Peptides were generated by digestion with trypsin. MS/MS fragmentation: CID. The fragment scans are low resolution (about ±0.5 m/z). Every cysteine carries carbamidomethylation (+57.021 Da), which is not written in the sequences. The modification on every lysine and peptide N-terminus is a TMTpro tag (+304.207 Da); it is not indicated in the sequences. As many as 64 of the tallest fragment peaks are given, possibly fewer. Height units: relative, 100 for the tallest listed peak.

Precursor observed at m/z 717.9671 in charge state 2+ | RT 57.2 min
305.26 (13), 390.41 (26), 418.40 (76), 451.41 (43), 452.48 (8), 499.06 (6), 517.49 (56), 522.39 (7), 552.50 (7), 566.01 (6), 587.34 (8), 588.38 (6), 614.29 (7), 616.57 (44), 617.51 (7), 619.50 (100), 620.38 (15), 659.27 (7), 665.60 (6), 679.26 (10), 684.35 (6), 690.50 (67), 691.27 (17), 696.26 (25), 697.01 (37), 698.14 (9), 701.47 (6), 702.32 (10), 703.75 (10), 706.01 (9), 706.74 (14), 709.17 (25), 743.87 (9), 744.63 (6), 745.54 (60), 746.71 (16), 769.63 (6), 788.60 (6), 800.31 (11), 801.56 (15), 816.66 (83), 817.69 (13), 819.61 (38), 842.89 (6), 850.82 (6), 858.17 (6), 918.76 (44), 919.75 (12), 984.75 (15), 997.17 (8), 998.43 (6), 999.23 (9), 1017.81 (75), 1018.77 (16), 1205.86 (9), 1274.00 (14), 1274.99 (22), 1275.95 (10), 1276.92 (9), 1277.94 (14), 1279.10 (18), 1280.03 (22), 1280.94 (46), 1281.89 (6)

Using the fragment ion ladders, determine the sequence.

The precursor m/z of 717.9671 at charge 2+ translates to a neutral mass of 1433.920 Da.

Starting from water plus a proton (19.018), the y series reads from the C-terminus:
y1 451.41: +432.39 = K(+304.21)
y2 522.39: +70.98 = A
y3 619.50: +97.11 = P
y4 690.50: +71.00 = A
y5 819.61: +129.11 = E
y6 918.76: +99.15 = V
y7 1017.81: +99.05 = V
Final y -> MH+: 417.12 = L/I with the terminal +304.21

The b ladder begins at 1.007 (a proton) and is read from the N-terminus:
b1 418.40: +417.39 = L/I with the terminal +304.21
b2 517.49: +99.09 = V
b3 616.57: +99.08 = V
b4 745.54: +128.97 = E
b5 816.66: +71.12 = A
b7 984.75: +168.09 = possibly A + P (order not shown)
Taking water and the last b ion from MH+ leaves 432.17 = K(+304.21)

IVVEAPAK matches; calculated mass 1433.910 Da. These steps cannot tell L from I.

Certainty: 0.99
Labelled peaks:
m/z 390.41: a1
m/z 418.40: b1
m/z 451.41: y1
m/z 452.48: y1 isotope
m/z 517.49: b2
m/z 522.39: y2
m/z 616.57: b3
m/z 617.51: b3 isotope
m/z 619.50: y3
m/z 620.38: y3 isotope
m/z 690.50: y4
m/z 709.17: p-H2O++
m/z 745.54: b4
m/z 746.71: b4 isotope
m/z 788.60: a5
m/z 801.56: y5-H2O
m/z 816.66: b5
m/z 817.69: b5 isotope
m/z 819.61: y5
m/z 918.76: y6
m/z 919.75: y6 isotope
m/z 984.75: b7
m/z 1017.81: y7
m/z 1018.77: y7 isotope